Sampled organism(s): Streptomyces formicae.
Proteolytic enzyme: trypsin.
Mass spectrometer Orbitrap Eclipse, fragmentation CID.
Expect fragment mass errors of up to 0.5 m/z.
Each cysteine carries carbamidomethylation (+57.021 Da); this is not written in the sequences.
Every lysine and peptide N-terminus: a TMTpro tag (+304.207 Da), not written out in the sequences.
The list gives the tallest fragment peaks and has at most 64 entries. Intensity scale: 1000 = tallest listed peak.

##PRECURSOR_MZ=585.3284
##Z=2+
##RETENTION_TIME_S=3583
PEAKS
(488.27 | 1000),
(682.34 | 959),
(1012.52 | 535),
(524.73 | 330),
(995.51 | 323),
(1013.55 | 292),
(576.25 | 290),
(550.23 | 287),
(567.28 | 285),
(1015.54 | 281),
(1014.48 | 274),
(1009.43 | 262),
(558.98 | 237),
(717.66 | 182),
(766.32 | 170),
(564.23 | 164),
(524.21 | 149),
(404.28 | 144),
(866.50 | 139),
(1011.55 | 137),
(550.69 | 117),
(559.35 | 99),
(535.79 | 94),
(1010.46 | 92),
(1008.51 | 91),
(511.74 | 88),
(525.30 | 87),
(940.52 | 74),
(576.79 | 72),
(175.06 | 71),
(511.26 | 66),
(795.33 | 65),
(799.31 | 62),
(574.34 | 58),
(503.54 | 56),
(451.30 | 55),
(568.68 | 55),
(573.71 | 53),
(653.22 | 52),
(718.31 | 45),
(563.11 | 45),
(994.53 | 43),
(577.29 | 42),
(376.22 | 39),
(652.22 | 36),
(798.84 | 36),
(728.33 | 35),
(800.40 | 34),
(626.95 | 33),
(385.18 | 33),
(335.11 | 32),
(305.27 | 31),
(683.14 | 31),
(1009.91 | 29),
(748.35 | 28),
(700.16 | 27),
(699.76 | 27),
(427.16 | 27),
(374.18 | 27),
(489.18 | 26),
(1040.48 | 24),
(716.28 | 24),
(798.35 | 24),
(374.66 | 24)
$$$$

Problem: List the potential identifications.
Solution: VYDLAER - almost certain, 99%

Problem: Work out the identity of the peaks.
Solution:
175.06 y(1)
488.27 y(4)
766.32 y(6)
404.28 b(1)
567.28 b(2)
682.34 b(3)
795.33 b(4)
866.50 b(5)
995.51 b(6)
748.35 y(6)-H2O
376.22 a(1)
576.25 precursor-H2O 2+
489.18 y(4) M+1
683.14 b(3) M+1

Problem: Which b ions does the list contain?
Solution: b1, b2, b3, b4, b5 and b6.

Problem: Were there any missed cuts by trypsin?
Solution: None were missed.

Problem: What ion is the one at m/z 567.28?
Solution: m/z 567.28, ion b(2), the first 2 residues (VY), charge 1+.

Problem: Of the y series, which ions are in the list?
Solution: y1, y4 and y6.